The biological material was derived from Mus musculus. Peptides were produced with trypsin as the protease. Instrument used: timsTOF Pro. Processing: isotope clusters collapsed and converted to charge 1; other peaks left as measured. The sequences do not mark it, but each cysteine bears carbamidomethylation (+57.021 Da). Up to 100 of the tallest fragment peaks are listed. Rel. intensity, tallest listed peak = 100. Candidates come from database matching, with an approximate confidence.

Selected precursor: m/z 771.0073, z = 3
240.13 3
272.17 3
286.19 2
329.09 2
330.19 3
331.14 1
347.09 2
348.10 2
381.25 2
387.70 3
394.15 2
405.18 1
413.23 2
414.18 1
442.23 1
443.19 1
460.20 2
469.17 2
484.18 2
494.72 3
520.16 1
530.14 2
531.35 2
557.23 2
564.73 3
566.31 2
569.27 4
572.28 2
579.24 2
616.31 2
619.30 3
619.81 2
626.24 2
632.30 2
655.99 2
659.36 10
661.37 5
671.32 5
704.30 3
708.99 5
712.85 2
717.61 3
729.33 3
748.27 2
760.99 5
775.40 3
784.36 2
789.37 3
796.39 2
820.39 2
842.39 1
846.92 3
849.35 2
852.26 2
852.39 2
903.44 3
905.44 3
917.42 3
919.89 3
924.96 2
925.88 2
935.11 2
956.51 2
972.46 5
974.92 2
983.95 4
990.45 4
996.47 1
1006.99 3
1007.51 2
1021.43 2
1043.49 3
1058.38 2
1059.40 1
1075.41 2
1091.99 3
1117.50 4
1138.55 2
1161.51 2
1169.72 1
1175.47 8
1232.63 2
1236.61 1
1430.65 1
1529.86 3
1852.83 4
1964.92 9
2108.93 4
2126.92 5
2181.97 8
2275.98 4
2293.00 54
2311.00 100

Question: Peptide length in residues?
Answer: 19 residues.

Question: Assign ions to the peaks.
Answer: 272.17 [y2 +PR]; 659.36 [y5 +KCV]; 330.19 [y5++]; 387.70 [y6++ +D]; 903.44 [y7 +E]; 990.45 [y8 +S]; 569.27 [y9++ +F]; 1236.61 [y10 +V]; 789.37 [y13++ +HGF]; 1964.92 [y16 +LCN]; 2181.97 [y18 +GC]; 1075.41 [b9]; 972.46 [y8-H2O]; 917.42 [y15-H2O++]; 329.09 [b3-H2O]; 1058.38 [b9-NH3]; 2311.00 [precursor]

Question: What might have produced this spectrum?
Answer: EGCLCNHGFVFSEDKCVPR, 99%

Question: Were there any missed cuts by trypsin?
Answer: Uncut after K15; total 1.

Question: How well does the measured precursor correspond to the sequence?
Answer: We calculate m/z 771.0066, so the error is +0.9 ppm.